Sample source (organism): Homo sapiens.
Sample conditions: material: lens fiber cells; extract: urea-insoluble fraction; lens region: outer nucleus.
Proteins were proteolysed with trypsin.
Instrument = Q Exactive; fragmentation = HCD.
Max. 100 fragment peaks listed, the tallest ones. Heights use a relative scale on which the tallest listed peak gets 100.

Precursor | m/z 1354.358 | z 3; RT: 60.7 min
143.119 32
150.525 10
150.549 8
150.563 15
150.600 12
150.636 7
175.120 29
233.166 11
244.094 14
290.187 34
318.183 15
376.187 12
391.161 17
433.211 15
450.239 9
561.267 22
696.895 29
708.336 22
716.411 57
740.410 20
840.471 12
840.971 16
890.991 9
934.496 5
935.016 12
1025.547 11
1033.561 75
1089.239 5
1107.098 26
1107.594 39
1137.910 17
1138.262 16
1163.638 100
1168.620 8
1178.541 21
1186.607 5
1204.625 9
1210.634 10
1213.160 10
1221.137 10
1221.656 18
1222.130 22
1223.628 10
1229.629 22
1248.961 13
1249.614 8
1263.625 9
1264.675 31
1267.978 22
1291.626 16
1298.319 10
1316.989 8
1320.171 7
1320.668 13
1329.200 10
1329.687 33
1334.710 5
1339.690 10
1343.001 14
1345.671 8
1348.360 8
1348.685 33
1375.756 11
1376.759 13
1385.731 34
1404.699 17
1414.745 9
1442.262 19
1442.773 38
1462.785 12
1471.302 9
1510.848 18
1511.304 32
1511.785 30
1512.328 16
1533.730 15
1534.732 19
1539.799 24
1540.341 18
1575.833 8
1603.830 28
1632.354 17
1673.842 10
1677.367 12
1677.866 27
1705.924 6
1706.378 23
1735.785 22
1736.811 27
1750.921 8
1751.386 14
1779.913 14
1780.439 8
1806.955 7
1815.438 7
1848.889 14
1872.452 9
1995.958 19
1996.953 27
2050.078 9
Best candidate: [Carbamidomethyl]-LFDQFFGEHLLESDLFPTSTSLSPFYLRPPSFLR - fair
Neutral mass: 4060.052 Da
Matched peaks:
ion	m/z
y1	175.120
y6	716.411
y11^2	696.895
y12^2	740.410
y14^2	840.471
y15^2	890.991
y16^2	934.496
y18^2	1033.561
y19^2	1107.098
y20^2	1163.638
y21^2	1221.137
y22^2	1264.675
y23^2	1329.200
y24^2	1385.731
y25^2	1442.262
y28^2	1603.830
y29^2	1677.367
y30^2	1750.921
y32^2	1872.452
b2	318.183
b3	433.211
b4	561.267
b5	708.336
b9	1178.541
b10	1291.626
b11	1404.699
b12	1533.730
b14	1735.785
b15	1848.889
b16	1995.958
y11-NH3	1375.756
y12-NH3	1462.785
y23-H2O^2	1320.171
y23-NH3^2	1320.668
a1	143.119
a2	290.187
a10	1263.625
precursor-H2O^3	1348.360
precursor-NH3^3	1348.685
DQ internal	244.094
DLF internal	376.187
FDQ internal	391.161
y14^2 isotope	840.971
y19^2 isotope	1107.594
y11-NH3 isotope	1376.759
y25^2 isotope	1442.773
b12 isotope	1534.732
y29^2 isotope	1677.866
b16 isotope	1996.953